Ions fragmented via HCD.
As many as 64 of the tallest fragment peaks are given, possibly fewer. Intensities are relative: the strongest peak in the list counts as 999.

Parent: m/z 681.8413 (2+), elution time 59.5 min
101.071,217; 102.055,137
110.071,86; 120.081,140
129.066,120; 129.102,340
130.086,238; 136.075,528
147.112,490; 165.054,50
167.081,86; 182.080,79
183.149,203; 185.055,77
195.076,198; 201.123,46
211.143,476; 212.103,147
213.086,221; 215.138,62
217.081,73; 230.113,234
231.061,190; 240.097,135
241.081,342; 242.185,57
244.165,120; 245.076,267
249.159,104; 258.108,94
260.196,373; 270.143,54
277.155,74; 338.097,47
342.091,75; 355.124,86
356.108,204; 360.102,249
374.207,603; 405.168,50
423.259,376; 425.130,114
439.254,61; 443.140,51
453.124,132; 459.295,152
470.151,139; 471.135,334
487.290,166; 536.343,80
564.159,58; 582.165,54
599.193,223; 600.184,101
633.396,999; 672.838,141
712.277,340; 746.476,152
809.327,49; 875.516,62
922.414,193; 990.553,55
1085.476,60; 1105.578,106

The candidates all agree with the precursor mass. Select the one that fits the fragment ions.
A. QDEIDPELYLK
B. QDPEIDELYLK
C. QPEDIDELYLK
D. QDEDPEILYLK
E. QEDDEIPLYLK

(E)

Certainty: 0.99
Matched peaks: 101.071 = a1, 102.055 = E immonium, 129.102 = y1-H2O, 130.086 = y1-NH3, 136.075 = Y immonium, 147.112 = y1, 183.149 = IP-CO internal, 211.143 = IP internal, 217.081 = ED-CO internal, 230.113 = a2, 231.061 = DD internal, 240.097 = b2-H2O, 241.081 = b2-NH3, 242.185 = y2-H2O, 245.076 = ED internal, 249.159 = LY-CO internal, 258.108 = b2, 260.196 = y2, 277.155 = LY internal, 342.091 = EDD-H2O internal, 355.124 = b3-H2O, 356.108 = b3-NH3, 360.102 = EDD internal, 374.207 = PLY internal, 423.259 = y3, 470.151 = b4-H2O, 471.135 = b4-NH3, 487.290 = IPLY internal, 536.343 = y4, 599.193 = b5-H2O, 633.396 = y5, 672.838 = precursor-H2O++, 712.277 = b6-H2O, 746.476 = y6, 809.327 = b7-H2O, 875.516 = y7, 922.414 = b8-H2O, 990.553 = y8, 1085.476 = b9-H2O, 1105.578 = y9